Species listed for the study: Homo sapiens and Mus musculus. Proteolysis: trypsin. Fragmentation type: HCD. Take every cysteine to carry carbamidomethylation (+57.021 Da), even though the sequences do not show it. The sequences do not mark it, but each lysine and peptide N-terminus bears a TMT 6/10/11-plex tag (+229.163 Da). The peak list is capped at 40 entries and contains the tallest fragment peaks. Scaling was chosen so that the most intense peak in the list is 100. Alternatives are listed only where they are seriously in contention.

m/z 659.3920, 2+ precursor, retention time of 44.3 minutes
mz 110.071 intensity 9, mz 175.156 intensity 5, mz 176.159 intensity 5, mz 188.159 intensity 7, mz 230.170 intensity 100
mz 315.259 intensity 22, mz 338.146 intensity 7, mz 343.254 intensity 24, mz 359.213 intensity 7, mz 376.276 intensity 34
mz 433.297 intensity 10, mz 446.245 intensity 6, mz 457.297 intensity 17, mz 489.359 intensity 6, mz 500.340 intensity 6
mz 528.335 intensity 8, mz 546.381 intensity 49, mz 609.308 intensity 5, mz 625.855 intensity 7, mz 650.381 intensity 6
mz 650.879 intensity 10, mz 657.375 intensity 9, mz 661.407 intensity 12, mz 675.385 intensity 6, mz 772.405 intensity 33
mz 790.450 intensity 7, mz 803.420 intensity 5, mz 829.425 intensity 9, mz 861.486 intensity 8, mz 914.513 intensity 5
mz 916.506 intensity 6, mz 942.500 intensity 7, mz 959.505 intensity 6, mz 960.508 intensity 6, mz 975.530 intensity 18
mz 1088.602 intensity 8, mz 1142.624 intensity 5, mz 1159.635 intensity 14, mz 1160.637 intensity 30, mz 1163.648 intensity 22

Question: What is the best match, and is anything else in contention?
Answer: INAEDGLK (confidence 99%)

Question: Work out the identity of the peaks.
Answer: cleaved tag = 230.170 | a1 = 315.259 | b1 = 343.254 | y1 = 376.276 | b2 = 457.297 | y2 = 489.359 | a3 = 500.340 | b3 = 528.335 | y3 = 546.381 | precursor-H2O²⁺ = 650.381 | precursor-NH3²⁺ = 650.879 | b4 = 657.375 | y4 = 661.407 | b5 = 772.405 | y5 = 790.450 | b6 = 829.425 | y6 = 861.486 | y7 = 975.530